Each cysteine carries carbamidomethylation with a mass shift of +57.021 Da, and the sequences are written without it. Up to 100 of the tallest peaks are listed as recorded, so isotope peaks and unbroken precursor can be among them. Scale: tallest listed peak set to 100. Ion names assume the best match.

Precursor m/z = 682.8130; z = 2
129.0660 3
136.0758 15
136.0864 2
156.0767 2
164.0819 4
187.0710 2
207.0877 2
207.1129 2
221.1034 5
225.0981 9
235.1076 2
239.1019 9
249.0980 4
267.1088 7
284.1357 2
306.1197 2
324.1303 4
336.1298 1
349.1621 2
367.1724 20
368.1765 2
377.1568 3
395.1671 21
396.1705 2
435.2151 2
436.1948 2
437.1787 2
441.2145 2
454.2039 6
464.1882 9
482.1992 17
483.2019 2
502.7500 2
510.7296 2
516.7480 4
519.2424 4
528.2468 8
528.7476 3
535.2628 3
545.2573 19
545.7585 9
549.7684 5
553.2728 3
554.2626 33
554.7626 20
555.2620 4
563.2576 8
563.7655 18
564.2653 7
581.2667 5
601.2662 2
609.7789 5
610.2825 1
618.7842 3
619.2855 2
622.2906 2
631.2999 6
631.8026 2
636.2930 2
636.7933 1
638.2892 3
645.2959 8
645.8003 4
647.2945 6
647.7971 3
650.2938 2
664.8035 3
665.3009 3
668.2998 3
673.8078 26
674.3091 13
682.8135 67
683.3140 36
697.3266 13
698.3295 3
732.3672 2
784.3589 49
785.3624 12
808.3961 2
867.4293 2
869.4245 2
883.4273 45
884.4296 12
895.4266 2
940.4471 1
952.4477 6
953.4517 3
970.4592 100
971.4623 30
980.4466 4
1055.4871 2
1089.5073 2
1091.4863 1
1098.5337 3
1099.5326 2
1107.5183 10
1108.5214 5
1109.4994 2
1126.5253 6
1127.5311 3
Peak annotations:
129.0660,b2+
136.0758,imm(Y)
187.0710,internal GE
207.0877,internal HS-H2O
207.1129,internal AY-CO
225.0981,internal HS
235.1076,internal AY
239.1019,y2+
249.0980,internal EH-H2O
267.1088,internal EH
306.1197,internal GEH-H2O
324.1303,internal GEH
367.1724,a4+
368.1765,a4+ isotope
377.1568,b4-H2O+
395.1671,b4+
396.1705,b4+ isotope
441.2145,b9++
454.2039,a5+
464.1882,b5-H2O+
482.1992,b5+
483.2019,b5+ isotope
519.2424,b11-H2O++
528.2468,b11++
528.7476,b11++ isotope
545.2573,y11-H2O++
545.7585,y11-H2O++ isotope
553.2728,a6+
554.2626,y11++
554.7626,y11++ isotope
555.2620,y11++ 2nd isotope
563.2576,b6-H2O+
563.7655,b12++
564.2653,b12++ isotope
581.2667,b6+
609.7789,y12-H2O++
610.2825,y12-H2O++ isotope
618.7842,y12++
619.2855,y12++ isotope
622.2906,y6-H2O+
636.2930,b13-H2O++
636.7933,b13-H2O++ isotope
638.2892,y13-H2O++
645.2959,b13++
645.8003,b13++ isotope
647.2945,y13++
647.7971,y13++ isotope
650.2938,b7-H2O+
668.2998,b7+
673.8078,precursor-H2O++
674.3091,precursor-H2O++ isotope
682.8135,precursor++
683.3140,precursor++ isotope
697.3266,y7+
698.3295,y7+ isotope
784.3589,y8+
785.3624,y8+ isotope
883.4273,y9+
884.4296,y9+ isotope
952.4477,y10-H2O+
953.4517,y10-H2O+ isotope
970.4592,y10+
971.4623,y10+ isotope
1055.4871,b11+
1089.5073,y11-H2O+
1098.5337,a12+
1099.5326,a12+ isotope
1107.5183,y11+
1108.5214,y11+ isotope
1109.4994,b12-NH3+
1126.5253,b12+
1127.5311,b12+ isotope
Call: AGEHSVSGRSSAYG
P(correct): 0.99
Modifications: none
Chemical formula: C55H85N19O22
Precursor mass error: -0.2 ppm
Matched intensity: 92%
Cleavages seen: 11 of 13
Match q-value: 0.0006
Precursor neutral mass: 1363.611 Da
Residues whose order the peaks leave open: G8-R9

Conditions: The sample was digested using Asp-N. MS instrument: Orbitrap Exploris 480 | fragmentation: HCD.